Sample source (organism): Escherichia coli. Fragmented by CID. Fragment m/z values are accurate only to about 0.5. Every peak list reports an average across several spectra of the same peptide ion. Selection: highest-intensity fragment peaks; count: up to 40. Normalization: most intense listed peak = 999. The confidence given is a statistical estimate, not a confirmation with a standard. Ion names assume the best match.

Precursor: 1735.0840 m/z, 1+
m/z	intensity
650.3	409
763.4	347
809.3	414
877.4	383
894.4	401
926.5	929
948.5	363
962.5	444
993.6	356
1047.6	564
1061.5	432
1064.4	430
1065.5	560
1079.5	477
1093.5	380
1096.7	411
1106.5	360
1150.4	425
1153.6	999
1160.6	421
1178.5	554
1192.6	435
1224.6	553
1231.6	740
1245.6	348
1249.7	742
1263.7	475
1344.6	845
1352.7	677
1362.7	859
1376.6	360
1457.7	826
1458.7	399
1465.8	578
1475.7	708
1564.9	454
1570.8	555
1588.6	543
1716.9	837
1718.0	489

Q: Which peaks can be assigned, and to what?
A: 809.3 -> b(10), 926.5 -> y(9), 1047.6 -> b(13)-H2O, 1065.5 -> b(13), 1096.7 -> y(11), 1153.6 -> y(12), 1160.6 -> b(14)-H2O, 1178.5 -> b(14), 1224.6 -> y(13), 1231.6 -> b(15)-H2O, 1249.7 -> b(15), 1344.6 -> b(16)-H2O, 1352.7 -> y(15), 1362.7 -> b(16), 1457.7 -> b(17)-H2O, 1458.7 -> b(17)-H2O 13C, 1465.8 -> y(16), 1475.7 -> b(17), 1564.9 -> y(17), 1570.8 -> b(18)-H2O, 1716.9 -> precursor-H2O

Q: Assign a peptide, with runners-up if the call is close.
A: VAVLGAAGGIGQALALLLK
Reliability: 0.99

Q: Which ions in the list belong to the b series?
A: b10, b13, b14, b15, b16 and b17.

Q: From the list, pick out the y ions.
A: y9, y11, y12, y13, y15, y16 and y17.